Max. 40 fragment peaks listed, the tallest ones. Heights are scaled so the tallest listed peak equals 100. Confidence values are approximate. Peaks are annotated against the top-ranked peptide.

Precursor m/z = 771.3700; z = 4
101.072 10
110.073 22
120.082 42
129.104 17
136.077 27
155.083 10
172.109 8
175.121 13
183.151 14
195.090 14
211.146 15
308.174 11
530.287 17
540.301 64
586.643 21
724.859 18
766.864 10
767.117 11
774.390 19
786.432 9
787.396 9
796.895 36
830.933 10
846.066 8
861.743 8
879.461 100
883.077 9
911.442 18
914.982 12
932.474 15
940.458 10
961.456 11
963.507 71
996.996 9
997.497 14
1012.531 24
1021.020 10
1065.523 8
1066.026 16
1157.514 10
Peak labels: 175.121 is y1 +R, 724.859 is y11^2, 774.390 is y12^2 +V, 830.933 is y13^2 +L, 879.461 is y14^2 +P, 586.643 is y14^3, 914.982 is y15^2 +A, 963.507 is y16^2 +P, 1021.020 is y17^2 +D, 195.090 is b2 +GH, 308.174 is b3 +I, 911.442 is b9, 1157.514 is b11 +MD, 183.151 is internal-PL-CO, 211.146 is internal-PL, 110.073 is H immonium, 120.082 is F immonium
Possible peptides:
1) GHIFLDGNGMDPAPLVTTHTWHPC[Carbamidomethyl]RPR	fairly high
Chemical formula: C136H204N42O37S2 | Monoisotopic mass: 3081.4814 Da | Precursor error: -9.9 ppm | Matched intensity: 54% | Bonds covered: 11 of 26 | Source protein: Integrator complex assembly factor WDR73 (WDR73, Q6P4I2) | Protein positions: 329-355 | Taxon: Homo sapiens | Measured neutral mass: 3081.451 Da | Order taken from the database: G1-H2, F4-G9, T17-P26

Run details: Sample origin: Homo sapiens. Digestion enzyme: trypsin. The experiment used HCD for fragmentation.